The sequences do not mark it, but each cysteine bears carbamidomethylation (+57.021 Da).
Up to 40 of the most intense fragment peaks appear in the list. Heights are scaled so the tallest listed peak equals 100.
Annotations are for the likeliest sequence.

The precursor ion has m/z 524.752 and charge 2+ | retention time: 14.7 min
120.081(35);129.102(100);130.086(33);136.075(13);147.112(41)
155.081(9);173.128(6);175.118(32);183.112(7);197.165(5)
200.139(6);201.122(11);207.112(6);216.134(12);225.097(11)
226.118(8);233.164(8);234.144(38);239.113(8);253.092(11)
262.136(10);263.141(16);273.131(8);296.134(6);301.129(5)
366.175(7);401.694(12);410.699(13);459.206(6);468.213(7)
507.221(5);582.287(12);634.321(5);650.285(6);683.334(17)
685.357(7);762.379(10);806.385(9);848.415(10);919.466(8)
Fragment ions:
ion	m/z
y(1)-H2O	129.102
y(1)	147.112
y(2)	234.144
immonium F	120.081
y(1)-NH3	130.086
y(6)	683.334
y(7)²⁺	410.699
y(2)-H2O	216.134
y(7)-H2O²⁺	401.694
y(5)	582.287
DH internal	253.092
DH-CO internal	225.097
a(2)	201.122
HT internal	239.113
y(8)²⁺	468.213
b(3)	366.175
y(8)-H2O²⁺	459.206
b(6)-H2O	650.285
Candidates:
1. LDHTSNFSK	near certain
Modifications: none | Formula: C45H69N13O16 | Calculated mass: 1047.4985 Da | Bond coverage: 6 of 8 | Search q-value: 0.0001 | Neutral mass: 1047.489 Da

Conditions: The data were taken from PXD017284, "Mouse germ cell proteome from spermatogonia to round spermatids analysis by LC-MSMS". In terms of species, the sample is from Mus musculus. The sample: material: male germ cells; fraction: fraction 1. Protein digestion was performed with trypsin. Setup: Q Exactive HF, HCD.